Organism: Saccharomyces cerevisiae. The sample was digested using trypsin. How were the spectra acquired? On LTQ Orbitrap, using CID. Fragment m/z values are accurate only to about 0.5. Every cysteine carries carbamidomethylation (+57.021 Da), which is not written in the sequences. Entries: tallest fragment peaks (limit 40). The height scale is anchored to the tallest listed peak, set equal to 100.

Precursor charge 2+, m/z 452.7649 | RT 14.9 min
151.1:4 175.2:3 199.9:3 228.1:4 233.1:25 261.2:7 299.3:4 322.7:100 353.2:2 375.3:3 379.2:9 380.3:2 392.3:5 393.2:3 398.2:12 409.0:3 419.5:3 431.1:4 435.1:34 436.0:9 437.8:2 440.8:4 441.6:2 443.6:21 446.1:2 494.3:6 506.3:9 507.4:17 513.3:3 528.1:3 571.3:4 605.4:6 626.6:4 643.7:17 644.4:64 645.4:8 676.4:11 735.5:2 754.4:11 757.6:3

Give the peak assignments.
151.1 -> y1+; 392.3 -> y4+; 507.4 -> y5+; 644.4 -> y6+; 322.7 -> y6++; 757.6 -> y7+; 379.2 -> y7++; 261.2 -> b2+; 398.2 -> b3+; 513.3 -> b4+; 754.4 -> b7+; 375.3 -> y4-NH3+; 233.1 -> a2+ or y2-NH3+; 443.6 -> precursor-H2O++; 645.4 -> y6+ 13C

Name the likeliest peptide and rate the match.
1. FIHDAAVK(+4), almost certain

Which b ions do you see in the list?
b2, b3, b4 and b7.